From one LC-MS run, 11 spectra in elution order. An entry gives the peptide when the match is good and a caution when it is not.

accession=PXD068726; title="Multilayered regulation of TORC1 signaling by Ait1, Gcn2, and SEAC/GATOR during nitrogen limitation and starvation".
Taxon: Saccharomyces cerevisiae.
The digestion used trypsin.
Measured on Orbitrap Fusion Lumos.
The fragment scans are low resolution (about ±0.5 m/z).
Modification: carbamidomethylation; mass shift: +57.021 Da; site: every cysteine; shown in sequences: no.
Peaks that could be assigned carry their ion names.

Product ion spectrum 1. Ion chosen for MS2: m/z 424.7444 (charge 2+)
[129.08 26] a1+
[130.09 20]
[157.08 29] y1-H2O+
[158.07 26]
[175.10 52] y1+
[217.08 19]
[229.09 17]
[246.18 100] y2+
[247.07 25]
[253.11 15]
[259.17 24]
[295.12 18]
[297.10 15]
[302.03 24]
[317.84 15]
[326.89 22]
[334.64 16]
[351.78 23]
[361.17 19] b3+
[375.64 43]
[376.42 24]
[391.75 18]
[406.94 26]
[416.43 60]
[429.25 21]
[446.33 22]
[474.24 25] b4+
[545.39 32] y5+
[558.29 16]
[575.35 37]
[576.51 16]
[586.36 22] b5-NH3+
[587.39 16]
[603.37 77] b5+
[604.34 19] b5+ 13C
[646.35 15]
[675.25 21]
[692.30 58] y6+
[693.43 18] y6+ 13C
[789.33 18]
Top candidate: RFGIEAR 0.98
PTMs: none | Precursor mass error: +9.2 ppm | Backbone bonds with an ion: 6 of 6 | Species: Saccharomyces cerevisiae

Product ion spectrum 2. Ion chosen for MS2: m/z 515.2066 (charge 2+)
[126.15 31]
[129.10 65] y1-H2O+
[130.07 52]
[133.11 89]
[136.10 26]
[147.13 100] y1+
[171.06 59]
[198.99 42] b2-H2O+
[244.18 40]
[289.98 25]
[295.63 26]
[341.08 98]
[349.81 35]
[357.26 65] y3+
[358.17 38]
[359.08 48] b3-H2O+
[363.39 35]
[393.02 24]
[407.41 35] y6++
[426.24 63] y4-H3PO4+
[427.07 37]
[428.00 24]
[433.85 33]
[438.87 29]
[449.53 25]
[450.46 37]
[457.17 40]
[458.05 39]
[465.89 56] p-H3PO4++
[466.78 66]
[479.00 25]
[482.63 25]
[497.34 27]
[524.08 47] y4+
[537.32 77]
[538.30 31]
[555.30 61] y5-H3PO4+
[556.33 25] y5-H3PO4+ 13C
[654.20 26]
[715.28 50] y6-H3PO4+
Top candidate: ESCES(+79.97)PLK 0.99
PTMs: phosphorylation on S5 | Precursor mass error: +9.8 ppm | Backbone bonds with an ion: 4 of 7 | Species: Saccharomyces cerevisiae

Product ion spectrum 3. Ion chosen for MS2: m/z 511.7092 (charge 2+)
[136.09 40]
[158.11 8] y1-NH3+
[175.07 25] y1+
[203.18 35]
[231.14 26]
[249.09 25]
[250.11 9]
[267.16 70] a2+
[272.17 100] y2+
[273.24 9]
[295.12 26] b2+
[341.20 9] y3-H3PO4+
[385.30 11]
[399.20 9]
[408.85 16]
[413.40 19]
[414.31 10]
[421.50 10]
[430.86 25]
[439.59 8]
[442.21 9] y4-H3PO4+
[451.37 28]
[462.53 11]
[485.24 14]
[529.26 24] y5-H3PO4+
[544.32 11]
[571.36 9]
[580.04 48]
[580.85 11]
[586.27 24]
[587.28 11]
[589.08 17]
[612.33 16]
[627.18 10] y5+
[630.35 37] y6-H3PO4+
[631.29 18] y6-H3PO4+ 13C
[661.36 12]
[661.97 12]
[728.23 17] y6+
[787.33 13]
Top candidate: M(+15.99)FTSTS(+79.97)PR 0.95
PTMs: oxidation on M1 and phosphorylation on S6 | Precursor mass error: +9.6 ppm | Backbone bonds with an ion: 4 of 7 | Species: Saccharomyces cerevisiae

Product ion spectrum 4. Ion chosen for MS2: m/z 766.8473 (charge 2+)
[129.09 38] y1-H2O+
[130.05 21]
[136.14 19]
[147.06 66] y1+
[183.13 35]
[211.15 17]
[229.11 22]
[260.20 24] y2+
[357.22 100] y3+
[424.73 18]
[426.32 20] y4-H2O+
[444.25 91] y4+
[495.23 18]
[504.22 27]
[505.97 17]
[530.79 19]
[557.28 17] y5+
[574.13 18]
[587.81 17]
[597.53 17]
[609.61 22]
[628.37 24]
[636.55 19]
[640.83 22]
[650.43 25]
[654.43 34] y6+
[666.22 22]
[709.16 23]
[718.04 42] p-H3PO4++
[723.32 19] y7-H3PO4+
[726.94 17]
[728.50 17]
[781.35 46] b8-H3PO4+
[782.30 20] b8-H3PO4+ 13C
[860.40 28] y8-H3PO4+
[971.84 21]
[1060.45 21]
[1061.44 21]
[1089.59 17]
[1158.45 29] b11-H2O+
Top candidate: GDNNSSHS(+79.97)PISPLK 0.90; or GDNNSS(+79.97)HSPISPLK 0.05
PTMs: phosphorylation on S8 | Precursor mass error: +8.6 ppm | Backbone bonds with an ion: 6 of 13 | Species: Saccharomyces cerevisiae

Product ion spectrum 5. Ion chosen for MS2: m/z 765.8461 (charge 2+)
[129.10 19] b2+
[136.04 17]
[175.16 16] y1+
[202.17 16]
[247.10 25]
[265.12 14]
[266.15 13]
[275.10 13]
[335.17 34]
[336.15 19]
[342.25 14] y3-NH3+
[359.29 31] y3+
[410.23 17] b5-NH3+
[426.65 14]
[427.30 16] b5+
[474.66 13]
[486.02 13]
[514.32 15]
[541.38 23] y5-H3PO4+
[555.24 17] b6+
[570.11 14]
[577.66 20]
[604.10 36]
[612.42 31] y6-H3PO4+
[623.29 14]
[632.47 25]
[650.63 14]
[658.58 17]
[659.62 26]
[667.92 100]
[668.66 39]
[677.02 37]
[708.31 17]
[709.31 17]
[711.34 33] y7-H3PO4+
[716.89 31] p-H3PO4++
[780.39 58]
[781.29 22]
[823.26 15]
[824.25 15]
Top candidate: AGPSNKS(+79.97)VAS(+79.97)LPSR 0.70; or AGPS(+79.97)NKSVAS(+79.97)LPSR 0.15; or AGPSNKS(+79.97)VASLPS(+79.97)R 0.10
Species: Saccharomyces cerevisiae

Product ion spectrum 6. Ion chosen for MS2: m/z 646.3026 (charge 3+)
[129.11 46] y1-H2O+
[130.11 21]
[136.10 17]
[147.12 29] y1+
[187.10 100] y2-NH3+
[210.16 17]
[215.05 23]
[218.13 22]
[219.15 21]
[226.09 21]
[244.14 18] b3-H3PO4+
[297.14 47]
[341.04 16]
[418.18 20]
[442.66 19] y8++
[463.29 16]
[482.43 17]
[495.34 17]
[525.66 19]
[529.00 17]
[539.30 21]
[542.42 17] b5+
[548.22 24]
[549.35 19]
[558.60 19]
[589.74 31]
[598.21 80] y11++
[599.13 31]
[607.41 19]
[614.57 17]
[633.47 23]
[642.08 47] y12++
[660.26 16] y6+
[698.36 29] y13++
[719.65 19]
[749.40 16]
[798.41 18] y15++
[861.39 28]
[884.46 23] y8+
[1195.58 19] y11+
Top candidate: S(+79.97)SSVTLSPTISHNNNNGK 0.35; or SSS(+79.97)VTLSPTISHNNNNGK 0.25; or SS(+79.97)SVTLSPTISHNNNNGK 0.25
Species: Saccharomyces cerevisiae

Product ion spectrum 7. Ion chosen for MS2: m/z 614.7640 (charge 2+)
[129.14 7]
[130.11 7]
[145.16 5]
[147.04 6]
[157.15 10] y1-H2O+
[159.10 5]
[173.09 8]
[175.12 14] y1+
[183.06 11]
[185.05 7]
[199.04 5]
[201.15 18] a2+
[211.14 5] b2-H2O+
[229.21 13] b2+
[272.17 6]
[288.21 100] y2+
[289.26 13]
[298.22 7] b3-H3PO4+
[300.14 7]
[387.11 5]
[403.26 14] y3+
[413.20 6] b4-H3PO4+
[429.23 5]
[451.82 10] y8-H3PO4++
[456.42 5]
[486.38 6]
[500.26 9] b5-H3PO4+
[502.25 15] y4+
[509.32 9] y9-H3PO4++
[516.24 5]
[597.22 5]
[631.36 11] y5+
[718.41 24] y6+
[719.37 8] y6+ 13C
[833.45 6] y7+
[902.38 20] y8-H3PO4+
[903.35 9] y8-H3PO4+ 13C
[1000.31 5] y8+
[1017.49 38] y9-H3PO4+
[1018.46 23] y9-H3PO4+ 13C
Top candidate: LDS(+79.97)DSEVDIR 0.99
PTMs: phosphorylation on S3 | Precursor mass error: +9.3 ppm | Backbone bonds with an ion: 8 of 9 | Species: Saccharomyces cerevisiae

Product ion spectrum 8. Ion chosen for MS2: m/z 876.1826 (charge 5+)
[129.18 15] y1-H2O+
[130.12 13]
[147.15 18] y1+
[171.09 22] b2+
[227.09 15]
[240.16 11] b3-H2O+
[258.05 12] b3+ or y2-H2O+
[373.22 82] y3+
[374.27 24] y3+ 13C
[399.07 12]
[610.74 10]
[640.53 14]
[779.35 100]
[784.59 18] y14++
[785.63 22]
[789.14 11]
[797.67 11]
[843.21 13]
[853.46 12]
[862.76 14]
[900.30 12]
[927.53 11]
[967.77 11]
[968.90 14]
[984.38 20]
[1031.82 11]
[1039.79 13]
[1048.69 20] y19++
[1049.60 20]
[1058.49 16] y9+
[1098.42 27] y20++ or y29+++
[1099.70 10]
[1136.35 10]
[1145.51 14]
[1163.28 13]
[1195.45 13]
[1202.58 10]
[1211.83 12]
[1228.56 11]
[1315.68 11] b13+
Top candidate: IGSSADVIRADDDVS(+79.97)NNDEEVENGLDHGNSNDRNNADPEK 0.40; or IGS(+79.97)SADVIRADDDVSNNDEEVENGLDHGNSNDRNNADPEK 0.30; or IGSS(+79.97)ADVIRADDDVSNNDEEVENGLDHGNSNDRNNADPEK 0.10; or IGSSADVIRADDDVSNNDEEVENGLDHGNS(+79.97)NDRNNADPEK 0.10
Species: Saccharomyces cerevisiae

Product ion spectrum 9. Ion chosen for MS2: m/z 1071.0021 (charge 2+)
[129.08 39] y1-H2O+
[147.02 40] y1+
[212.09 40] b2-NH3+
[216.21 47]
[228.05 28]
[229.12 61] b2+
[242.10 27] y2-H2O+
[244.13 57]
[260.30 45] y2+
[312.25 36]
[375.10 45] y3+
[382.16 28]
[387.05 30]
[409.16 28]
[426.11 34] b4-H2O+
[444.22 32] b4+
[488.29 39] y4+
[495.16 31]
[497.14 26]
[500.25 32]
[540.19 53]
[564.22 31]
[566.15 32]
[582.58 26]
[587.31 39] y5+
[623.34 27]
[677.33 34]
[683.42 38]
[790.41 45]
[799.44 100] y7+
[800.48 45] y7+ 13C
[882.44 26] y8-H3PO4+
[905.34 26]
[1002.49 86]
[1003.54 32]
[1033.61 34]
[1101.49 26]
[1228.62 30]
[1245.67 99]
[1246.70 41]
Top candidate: NNNTSQISSTNT(+79.97)PDVIDLK 0.45; or NNNTSQIS(+79.97)STNTPDVIDLK 0.20; or NNNTSQISS(+79.97)TNTPDVIDLK 0.15; or NNNTSQISST(+79.97)NTPDVIDLK 0.10
Species: Saccharomyces cerevisiae

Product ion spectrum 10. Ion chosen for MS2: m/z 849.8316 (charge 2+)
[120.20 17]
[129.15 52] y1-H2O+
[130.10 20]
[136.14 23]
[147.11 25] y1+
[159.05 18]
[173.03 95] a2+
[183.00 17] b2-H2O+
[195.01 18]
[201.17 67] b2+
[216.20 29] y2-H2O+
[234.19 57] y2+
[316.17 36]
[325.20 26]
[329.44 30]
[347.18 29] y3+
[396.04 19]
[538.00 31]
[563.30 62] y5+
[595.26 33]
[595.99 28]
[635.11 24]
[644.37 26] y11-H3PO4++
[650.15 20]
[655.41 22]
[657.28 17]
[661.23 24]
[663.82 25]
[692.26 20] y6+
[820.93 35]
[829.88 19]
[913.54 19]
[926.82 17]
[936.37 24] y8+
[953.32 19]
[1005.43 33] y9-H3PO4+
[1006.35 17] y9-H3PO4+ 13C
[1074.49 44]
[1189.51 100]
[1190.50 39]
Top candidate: ISIDS(+79.97)S(+79.97)DEESELSK 0.65; or IS(+79.97)IDSS(+79.97)DEESELSK 0.20; or IS(+79.97)IDS(+79.97)SDEESELSK 0.10
Species: Saccharomyces cerevisiae

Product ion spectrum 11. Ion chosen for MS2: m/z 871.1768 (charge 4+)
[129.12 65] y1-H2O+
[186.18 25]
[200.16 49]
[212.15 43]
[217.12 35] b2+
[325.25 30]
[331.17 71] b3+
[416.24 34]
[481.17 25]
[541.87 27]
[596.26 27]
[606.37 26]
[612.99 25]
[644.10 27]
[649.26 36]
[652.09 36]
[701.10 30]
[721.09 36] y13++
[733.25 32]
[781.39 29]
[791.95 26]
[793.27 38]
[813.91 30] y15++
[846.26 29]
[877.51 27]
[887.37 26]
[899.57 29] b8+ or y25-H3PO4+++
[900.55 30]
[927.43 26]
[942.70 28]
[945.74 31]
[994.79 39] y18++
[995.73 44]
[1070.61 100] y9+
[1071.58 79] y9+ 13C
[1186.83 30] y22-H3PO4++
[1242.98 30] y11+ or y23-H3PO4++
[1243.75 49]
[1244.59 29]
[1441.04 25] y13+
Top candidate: TDNIEDPNLSS(+79.97)NITFDGKPTATPSPFRPLEK 0.45; or TDNIEDPNLS(+79.97)SNITFDGKPTATPSPFRPLEK 0.40
Species: Saccharomyces cerevisiae